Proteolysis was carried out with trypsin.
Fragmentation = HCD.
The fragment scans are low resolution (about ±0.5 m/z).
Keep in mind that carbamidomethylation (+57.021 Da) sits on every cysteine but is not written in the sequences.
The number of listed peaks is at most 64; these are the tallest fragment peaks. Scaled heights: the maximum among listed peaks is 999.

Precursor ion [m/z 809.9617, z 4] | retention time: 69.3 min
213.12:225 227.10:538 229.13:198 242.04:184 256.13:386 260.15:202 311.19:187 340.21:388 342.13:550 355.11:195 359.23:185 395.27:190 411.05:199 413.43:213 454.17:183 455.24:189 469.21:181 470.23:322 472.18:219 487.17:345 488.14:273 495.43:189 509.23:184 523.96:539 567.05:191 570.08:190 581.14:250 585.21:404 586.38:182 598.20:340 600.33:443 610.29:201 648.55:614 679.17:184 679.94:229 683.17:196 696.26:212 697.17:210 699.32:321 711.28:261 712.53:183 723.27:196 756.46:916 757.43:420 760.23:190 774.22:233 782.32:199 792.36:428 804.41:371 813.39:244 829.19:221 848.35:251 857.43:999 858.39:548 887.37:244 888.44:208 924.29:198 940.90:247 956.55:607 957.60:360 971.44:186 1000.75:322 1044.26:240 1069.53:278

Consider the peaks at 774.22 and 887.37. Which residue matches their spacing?
Taking the difference yields 113.15, in agreement with leucine or isoleucine (L/I), residue mass 113.08.

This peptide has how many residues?
The peptide is 31 residues long.

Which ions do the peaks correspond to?
y2	260.15
y3	359.23
y4	487.17
y5	600.33
y6	699.32
y7	756.46
y8	857.43
y9	956.55
y10	1069.53
y12 2+	648.55
b3	256.13
b4	355.11
b5	469.21
b8	774.22
b9	887.37
b19 2+	971.44
b17-H2O 2+	848.35
y7 M+1	757.43
y8 M+1	858.39
y9 M+1	957.60

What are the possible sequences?
ALAVNPHAILLDEPTSALDPELVTGVLQVIK
Reliability: 99%
Other candidates: nothing close

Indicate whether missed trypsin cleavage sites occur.
No, none.